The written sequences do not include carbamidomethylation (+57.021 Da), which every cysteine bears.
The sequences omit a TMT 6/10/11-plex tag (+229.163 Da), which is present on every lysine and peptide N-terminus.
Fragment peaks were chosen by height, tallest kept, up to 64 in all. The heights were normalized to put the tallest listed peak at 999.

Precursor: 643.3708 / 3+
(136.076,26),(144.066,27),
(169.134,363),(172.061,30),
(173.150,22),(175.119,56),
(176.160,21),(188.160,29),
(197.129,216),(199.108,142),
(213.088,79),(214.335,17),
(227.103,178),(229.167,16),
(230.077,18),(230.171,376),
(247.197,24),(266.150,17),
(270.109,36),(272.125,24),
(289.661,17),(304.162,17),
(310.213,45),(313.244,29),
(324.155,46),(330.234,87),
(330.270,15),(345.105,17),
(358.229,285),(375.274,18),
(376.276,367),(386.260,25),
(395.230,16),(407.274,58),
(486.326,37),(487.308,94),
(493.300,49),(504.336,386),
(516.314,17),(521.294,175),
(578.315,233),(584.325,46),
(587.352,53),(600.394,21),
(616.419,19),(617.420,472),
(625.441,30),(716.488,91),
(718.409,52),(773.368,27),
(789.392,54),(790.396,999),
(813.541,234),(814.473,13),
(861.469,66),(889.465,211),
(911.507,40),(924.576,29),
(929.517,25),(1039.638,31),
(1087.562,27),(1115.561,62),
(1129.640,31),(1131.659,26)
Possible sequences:
* QYGPDVPEPVLQK, 99%
Calculated monoisotopic mass: 1927.0821 Da
Mass error: +4.4 ppm
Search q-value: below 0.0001
Protein: von Willebrand factor A domain-containing protein 8 (Vwa8, Q8CC88)
Protein positions: 941-953
Observed mass: 1927.091 Da
Order not fixed by the main ion series: P4-D5, P7-E8
Labelled peaks: 376.276 [y1], 504.336 [y2], 617.420 [y3], 716.488 [y4], 813.541 [y5], 407.274 [y5^2], 1039.638 [y7], 358.229 [b1], 521.294 [b2], 578.315 [b3], 790.396 [b5], 889.465 [b6], 1115.561 [b8], 486.326 [y2-H2O], 487.308 [y2-NH3], 600.394 [y3-NH3], 924.576 [y6-H2O], 773.368 [b5-NH3], 330.234 [a1], 493.300 [a2], 861.469 [a6], 1087.562 [a8], 169.134 [int(VP-CO)], 197.129 [int(VP)], 199.108 [int(PE-CO)], 213.088 [int(PD)], 227.103 [int(PE)], 270.109 [int(GPD)], 310.213 [int(PVL)], 324.155 [int(PEP)], 136.076 [immonium Y], 230.171 [whole tag]

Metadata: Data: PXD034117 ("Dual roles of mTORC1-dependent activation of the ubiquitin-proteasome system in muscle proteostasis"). Species: Mus musculus. Experimental condition: material: skeletal muscle. The proteins underwent trypsin digestion. Acquisition was done on Q Exactive HF.